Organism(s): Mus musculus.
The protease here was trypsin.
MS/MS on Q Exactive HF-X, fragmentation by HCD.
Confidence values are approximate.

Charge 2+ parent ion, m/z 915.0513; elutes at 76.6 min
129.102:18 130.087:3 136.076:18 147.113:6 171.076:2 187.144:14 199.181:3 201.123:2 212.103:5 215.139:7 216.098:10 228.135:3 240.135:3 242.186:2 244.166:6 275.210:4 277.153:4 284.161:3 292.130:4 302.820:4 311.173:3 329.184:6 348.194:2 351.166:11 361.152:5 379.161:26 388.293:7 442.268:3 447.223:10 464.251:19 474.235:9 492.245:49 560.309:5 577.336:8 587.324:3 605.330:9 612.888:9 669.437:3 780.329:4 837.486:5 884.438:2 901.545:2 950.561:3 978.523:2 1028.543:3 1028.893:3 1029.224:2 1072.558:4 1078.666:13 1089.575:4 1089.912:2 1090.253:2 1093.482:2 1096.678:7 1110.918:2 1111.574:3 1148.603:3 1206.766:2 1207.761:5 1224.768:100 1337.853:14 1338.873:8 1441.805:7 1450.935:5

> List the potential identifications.
- SGAYLIPLLERLDLKK (confidence 0.99)

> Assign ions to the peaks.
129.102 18 y1-H2O
130.087 3 y1-NH3
136.076 18 imm(Y)
147.113 6 y1
171.076 2 ?
187.144 14 ?
199.181 3 ?
201.123 2 ?
212.103 5 ?
215.139 7 ?
216.098 10 b3
228.135 3 ?
240.135 3 ?
242.186 2 int LK
244.166 6 ?
275.210 4 y2
277.153 4 int YL
284.161 3 ?
292.130 4 int GAY
302.820 4 ?
311.173 3 ?
329.184 6 ?
348.194 2 int AYL
351.166 11 a4
361.152 5 b4-H2O
379.161 26 b4
388.293 7 y3
442.268 3 ?
447.223 10 ?
464.251 19 a5
474.235 9 b5-H2O
492.245 49 b5
560.309 5 ?
577.336 8 a6
587.324 3 b6-H2O
605.330 9 b6
612.888 9 y10++
669.437 3 ?
780.329 4 ?
837.486 5 ?
884.438 2 ?
901.545 2 y7
950.561 3 ?
978.523 2 ?
1028.543 3 ?
1028.893 3 ?
1029.224 2 ?
1072.558 4 ?
1078.666 13 ?
1089.575 4 ?
1089.912 2 ?
1090.253 2 ?
1093.482 2 ?
1096.678 7 ?
1110.918 2 ?
1111.574 3 ?
1148.603 3 ?
1206.766 2 y10-H2O
1207.761 5 ?
1224.768 100 y10
1337.853 14 y11
1338.873 8 ?
1441.805 7 b13
1450.935 5 y12

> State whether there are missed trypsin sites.
The sequence shows 2: after R11 and K15.

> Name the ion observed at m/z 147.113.
The ion at m/z 147.113 is y1, corresponding to the last residue (K), charge 1+.

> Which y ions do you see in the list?
y1, y2, y3, y7, y10, y11 and y12.

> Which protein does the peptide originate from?
Probable ATP-dependent RNA helicase DDX6 (Ddx6, P54823), residues 147 to 162.